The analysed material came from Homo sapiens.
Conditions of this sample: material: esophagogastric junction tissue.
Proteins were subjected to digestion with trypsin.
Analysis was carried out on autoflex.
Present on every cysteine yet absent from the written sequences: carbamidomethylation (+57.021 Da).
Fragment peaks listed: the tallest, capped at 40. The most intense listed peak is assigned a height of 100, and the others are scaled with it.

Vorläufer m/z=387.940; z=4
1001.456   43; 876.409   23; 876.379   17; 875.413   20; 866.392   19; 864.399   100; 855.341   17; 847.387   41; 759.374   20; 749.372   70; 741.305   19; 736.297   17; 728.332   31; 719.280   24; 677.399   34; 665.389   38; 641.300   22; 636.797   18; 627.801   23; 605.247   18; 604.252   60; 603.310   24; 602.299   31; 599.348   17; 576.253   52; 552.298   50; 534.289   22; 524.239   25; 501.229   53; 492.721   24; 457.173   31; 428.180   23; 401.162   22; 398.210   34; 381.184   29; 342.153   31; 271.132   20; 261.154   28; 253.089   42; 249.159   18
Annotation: {"y2": 261.154, "y3": 398.210, "y5": 602.299, "y6": 749.372, "y7": 864.399, "y8": 1001.456, "y8^2+": 501.229, "y11^2+": 636.797, "y3-NH3": 381.184, "y8-NH3^2+": 492.721, "y11-H2O^2+": 627.801, "a2": 249.159, "int GFH": 342.153}
Peptide call: LYSAIHDFGFHNK
Certainty: secure
Formula: C73H101N19O19 | Theoretical neutral mass: 1547.7521 Da | Matched intensity: 40% | Backbone bonds with an ion: 7 of 12 | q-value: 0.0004 | Protein's organism: Homo sapiens | Order not fixed by the main ion series: L1-Y2, S3-I5, G9-F10, N12-K13